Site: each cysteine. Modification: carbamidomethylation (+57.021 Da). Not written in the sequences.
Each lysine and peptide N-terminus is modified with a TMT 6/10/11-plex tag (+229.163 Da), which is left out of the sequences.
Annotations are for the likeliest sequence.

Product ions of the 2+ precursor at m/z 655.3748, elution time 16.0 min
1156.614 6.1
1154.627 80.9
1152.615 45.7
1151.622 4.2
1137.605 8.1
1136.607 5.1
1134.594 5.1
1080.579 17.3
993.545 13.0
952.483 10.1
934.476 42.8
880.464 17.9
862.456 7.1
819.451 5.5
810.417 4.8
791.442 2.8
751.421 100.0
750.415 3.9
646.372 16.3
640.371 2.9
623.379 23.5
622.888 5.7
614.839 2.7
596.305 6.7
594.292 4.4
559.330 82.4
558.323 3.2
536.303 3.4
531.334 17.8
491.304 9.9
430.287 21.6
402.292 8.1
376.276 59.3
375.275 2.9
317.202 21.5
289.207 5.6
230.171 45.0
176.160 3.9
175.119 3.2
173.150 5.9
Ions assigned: 376.276 is y1 | 491.304 is y2 | 751.421 is y4 | 880.464 is y5 | 993.545 is y6 | 317.202 is b1 | 430.287 is b2 | 559.330 is b3 | 819.451 is b5 | 934.476 is b6 | 862.456 is y5-H2O | 289.207 is a1 | 402.292 is a2 | 531.334 is a3 | 646.372 is prec-H2O(2+) | 230.171 is whole tag
Likeliest peptide: SLEPYDK (good, 95%)
Monoisotopic mass: 1308.7331 Da; Share of listed intensity explained: 64%; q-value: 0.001; Protein match: Uncharacterized protein (CHLRE_07g342200v5, A8ITN7); Species: Chlamydomonas reinhardtii

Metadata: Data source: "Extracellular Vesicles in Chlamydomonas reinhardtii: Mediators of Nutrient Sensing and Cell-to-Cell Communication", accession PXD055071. Organism: Chlamydomonas reinhardtii. The sample: material: extracellular vesicles from culture medium. Proteins were subjected to digestion with trypsin. Acquired on Orbitrap Fusion with HCD.